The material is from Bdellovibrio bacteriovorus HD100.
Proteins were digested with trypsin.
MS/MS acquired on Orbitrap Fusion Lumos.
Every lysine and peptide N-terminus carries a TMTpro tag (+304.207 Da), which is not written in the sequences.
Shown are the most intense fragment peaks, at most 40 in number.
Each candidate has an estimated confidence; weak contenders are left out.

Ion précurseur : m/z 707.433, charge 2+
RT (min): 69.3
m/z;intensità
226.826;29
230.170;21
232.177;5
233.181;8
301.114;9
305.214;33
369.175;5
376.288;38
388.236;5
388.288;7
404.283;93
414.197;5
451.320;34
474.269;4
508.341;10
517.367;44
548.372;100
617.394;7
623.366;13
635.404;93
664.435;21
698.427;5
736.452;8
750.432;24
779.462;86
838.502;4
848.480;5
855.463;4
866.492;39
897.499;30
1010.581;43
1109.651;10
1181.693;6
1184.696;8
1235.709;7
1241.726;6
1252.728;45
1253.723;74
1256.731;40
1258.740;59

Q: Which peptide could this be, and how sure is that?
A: VLFDSPK
Match probability: 99%

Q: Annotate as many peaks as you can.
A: 451.320 (y1 +K), 548.372 (y2 +P), 635.404 (y3 +S), 750.432 (y4 +D), 897.499 (y5 +F), 1010.581 (y6 +L), 404.283 (b1 +V), 517.367 (b2 +L), 664.435 (b3 +F), 779.462 (b4 +D), 866.492 (b5 +S), 617.394 (y3-H2O), 848.480 (b5-H2O), 376.288 (a1), 838.502 (a5), 698.427 (precursor-H2O^2+), 305.214 (whole tag)

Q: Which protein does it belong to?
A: Predicted hydrolase or acyltransferase (Bd3483, Q6MHQ7), residues 233 to 239.

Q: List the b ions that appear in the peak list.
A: b1, b2, b3, b4 and b5.

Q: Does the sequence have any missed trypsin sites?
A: Zero missed sites.